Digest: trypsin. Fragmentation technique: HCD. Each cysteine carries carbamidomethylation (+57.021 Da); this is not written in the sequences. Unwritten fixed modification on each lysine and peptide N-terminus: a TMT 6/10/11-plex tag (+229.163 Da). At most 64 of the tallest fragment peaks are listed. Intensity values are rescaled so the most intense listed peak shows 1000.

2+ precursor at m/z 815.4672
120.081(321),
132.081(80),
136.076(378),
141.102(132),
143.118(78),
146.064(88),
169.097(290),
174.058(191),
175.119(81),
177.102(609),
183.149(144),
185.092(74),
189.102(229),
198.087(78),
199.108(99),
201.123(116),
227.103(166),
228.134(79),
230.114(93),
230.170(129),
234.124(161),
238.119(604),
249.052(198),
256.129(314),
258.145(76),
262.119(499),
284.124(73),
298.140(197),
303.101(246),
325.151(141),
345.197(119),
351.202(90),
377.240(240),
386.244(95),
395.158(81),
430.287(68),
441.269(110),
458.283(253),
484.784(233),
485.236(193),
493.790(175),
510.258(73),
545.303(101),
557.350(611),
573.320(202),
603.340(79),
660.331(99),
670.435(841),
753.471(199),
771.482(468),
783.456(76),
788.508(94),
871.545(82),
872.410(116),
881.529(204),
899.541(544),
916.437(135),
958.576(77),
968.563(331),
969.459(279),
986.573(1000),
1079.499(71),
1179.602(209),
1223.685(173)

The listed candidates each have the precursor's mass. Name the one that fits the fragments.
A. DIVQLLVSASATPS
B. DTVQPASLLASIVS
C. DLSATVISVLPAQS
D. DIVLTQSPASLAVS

The peptide is DIVLTQSPASLAVS (D).

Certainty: 99%
Assignments: b7 (986.573), b4 (670.435), b3 (557.350), int(SPA-H2O) (238.119), b6 (899.541), b5 (771.482), b7-H2O (968.563), int(SPA) (256.129), b2 (458.283), b6-H2O (881.529), b5-H2O (753.471), b10-H2O (1223.685), whole tag (230.170), b1 (345.197), a6 (871.545), a7 (958.576), y3-H2O (258.145), a2 (430.287)